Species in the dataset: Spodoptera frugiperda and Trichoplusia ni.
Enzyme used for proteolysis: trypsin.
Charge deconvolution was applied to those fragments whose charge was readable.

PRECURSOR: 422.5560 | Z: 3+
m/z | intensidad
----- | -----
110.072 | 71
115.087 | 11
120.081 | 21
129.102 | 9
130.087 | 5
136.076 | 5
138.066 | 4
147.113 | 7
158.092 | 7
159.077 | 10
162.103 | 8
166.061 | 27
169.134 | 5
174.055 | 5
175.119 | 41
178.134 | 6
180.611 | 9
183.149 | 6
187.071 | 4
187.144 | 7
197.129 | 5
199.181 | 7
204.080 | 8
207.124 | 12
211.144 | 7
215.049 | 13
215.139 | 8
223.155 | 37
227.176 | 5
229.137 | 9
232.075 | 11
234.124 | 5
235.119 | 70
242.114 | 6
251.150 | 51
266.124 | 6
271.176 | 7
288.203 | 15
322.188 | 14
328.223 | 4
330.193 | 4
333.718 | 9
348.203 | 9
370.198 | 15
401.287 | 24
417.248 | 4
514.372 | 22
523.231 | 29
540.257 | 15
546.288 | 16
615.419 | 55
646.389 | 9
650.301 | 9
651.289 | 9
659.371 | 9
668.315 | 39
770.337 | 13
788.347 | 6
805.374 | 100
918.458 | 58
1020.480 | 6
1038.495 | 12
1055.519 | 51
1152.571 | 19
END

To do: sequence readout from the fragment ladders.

A precursor at m/z 422.5560 with charge 3+ means a neutral mass of 1264.646 Da.

Start at 19.018 (water plus a proton) and follow the y series from the C-terminus:
y1 175.119: +156.101 = R
y2 322.188: +147.069 = F
y? 540.257: +218.069 = possibly A + M(+15.99), or M + S
y? 668.315: +128.058 = Q
y? 805.374: +137.059 = H
y? 918.458: +113.084 = L/I
y? 1055.519: +137.061 = H
y? 1152.571: +97.052 = P
Spacing between the final y ion and MH+: 113.08 = L/I

b ladder, read from the N-terminal end, beginning with a proton (1.007):
b2 211.144: +210.137 = possibly L/I + P
b3 348.203: +137.059 = H

Sequence with mass gaps: LPHLHQ[gap 218.069]FR. Leu and Ile weigh the same, so both are written L.

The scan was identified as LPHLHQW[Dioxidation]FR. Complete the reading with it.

- W[Dioxidation]: calculated 218.069, observed 218.069
The peptide's calculated mass is 1264.647 Da.

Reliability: 90%
Peak annotations: 110.072 is Imm-H | 120.081 is Imm-F | 158.092 is y1-NH3 | 175.119 is y1 | 183.149 is a2 | 207.124 is internal-PH-CO | 211.144 is b2 | 223.155 is internal-HL-CO | 235.119 is internal-PH | 251.150 is internal-HL | 266.124 is internal-HQ | 322.188 is y2 | 330.193 is b3-H2O | 348.203 is b3 | 523.231 is y3-NH3 | 540.257 is y3 | 650.301 is y4-H2O | 651.289 is y4-NH3 | 668.315 is y4 | 788.347 is y5-NH3 | 805.374 is y5 | 918.458 is y6 | 1038.495 is y7-NH3 | 1055.519 is y7 | 1152.571 is y8